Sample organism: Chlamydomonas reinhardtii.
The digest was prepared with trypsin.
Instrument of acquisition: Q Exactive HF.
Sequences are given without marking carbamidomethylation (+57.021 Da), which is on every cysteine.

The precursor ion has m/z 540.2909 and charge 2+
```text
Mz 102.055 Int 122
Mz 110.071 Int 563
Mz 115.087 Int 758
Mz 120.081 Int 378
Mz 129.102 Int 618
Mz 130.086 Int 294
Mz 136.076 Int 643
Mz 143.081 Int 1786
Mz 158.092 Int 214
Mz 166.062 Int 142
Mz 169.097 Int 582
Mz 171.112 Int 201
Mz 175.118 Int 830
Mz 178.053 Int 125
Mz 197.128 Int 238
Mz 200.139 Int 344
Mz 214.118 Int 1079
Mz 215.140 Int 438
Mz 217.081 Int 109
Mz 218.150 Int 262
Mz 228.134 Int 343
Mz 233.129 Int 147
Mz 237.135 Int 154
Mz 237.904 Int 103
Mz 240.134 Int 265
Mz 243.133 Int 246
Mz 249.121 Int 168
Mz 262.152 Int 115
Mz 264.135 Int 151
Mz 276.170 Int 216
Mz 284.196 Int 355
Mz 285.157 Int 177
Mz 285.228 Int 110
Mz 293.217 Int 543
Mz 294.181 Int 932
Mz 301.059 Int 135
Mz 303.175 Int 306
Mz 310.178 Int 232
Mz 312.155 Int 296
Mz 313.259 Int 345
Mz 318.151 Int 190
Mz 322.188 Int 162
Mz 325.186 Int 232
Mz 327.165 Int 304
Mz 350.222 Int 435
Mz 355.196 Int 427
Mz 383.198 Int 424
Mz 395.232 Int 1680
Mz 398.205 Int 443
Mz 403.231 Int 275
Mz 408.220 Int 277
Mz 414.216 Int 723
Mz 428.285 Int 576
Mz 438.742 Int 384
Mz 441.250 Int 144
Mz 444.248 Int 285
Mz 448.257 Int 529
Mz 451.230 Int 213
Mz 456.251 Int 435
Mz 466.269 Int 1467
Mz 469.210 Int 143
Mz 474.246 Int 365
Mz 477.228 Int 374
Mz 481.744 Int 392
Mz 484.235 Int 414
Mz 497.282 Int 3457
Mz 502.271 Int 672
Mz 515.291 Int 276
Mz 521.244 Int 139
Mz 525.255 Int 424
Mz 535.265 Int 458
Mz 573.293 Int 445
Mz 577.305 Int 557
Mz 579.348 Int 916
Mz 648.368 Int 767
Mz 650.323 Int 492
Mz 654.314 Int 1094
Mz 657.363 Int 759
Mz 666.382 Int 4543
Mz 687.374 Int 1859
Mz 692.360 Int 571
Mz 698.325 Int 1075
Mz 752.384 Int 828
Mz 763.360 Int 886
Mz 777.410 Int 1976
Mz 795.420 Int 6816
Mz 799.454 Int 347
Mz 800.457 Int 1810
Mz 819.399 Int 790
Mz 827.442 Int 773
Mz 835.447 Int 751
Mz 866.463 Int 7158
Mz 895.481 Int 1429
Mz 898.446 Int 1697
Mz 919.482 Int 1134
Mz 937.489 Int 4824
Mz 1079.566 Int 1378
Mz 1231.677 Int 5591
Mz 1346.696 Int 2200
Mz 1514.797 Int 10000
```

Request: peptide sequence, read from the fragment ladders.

The precursor appears at m/z 540.2909 with charge 2+; its neutral mass is 1078.567 Da.

y ladder from the C-terminus, baseline water + proton = 19.018:
y2 294.181: +275.163 = a mass that would fit F + K
y3 395.232: +101.051 = T
y4 466.269: +71.037 = A
y5 579.348: +113.079 = L/I
y6 666.382: +87.034 = S
y7 795.420: +129.038 = E
y8 866.463: +71.043 = A
y9 937.489: +71.026 = A
The whole peptide (MH+) lies 142.09 above the last y ion, matching possibly A + A

b ions in order from the N-terminus, measured from a proton (1.007):
b2 143.081: +142.074 = possibly A + A
b3 214.118: +71.037 = A
b4 285.157: +71.039 = A

Partial sequence: <142.074>AAESLAT<275.163>. L stands for leucine or isoleucine, which have the same mass.

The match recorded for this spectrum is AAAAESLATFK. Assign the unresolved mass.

- AA: calculated 142.074, observed 142.074
- FK: calculated 275.163, observed 275.163
Whole peptide: calculated 1078.566 Da, measured 1078.567.

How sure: 0.99
Ions assigned: 102.055 -> E immonium, 115.087 -> a2, 120.081 -> F immonium, 129.102 -> y1-H2O, 130.086 -> y1-NH3, 143.081 -> b2, 214.118 -> b3, 276.170 -> y2-H2O, 285.157 -> b4, 294.181 -> y2, 325.186 -> y6-NH3^2, 395.232 -> y3, 448.257 -> y4-H2O, 466.269 -> y4, 579.348 -> y5, 648.368 -> y6-H2O, 666.382 -> y6, 777.410 -> y7-H2O, 795.420 -> y7, 866.463 -> y8, 919.482 -> y9-H2O, 937.489 -> y9, 1079.566 -> prec